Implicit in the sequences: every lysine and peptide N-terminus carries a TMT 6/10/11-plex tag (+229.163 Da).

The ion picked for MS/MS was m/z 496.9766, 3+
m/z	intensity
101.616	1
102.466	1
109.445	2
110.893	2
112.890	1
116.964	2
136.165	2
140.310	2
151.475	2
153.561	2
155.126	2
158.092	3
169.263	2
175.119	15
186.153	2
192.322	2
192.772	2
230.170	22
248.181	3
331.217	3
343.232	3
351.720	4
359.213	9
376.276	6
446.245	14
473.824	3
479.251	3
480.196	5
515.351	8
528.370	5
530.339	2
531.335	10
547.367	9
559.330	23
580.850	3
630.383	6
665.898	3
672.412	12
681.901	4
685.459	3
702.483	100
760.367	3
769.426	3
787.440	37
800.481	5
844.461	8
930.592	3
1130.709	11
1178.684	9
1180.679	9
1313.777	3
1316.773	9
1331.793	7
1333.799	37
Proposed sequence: ESLIDGIKR
Confidence in the match: likely
Could also be: ESILDGLKR - long shot
I/L variants: identical fragment masses.
Labelled peaks for the first candidate: 158.092: y1-NH3; 175.119: y1; 230.170: tag ion; 331.217: a1; 343.232: y4-NH3²⁺; 359.213: b1; 446.245: b2; 515.351: y2-NH3; 528.370: internal GIK; 531.335: a3; 559.330: b3; 672.412: b4; 685.459: y4-NH3; 702.483: y4; 769.426: b5-H2O; 787.440: b5; 800.481: y5-NH3; 844.461: b6; 930.592: y6; 1130.709: y8

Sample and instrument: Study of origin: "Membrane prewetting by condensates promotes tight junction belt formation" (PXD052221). Taxonomy: Canis lupus familiaris. Sample conditions: strain: MDCK-II. Proteins were proteolysed with trypsin. Recorded on Orbitrap Fusion Lumos.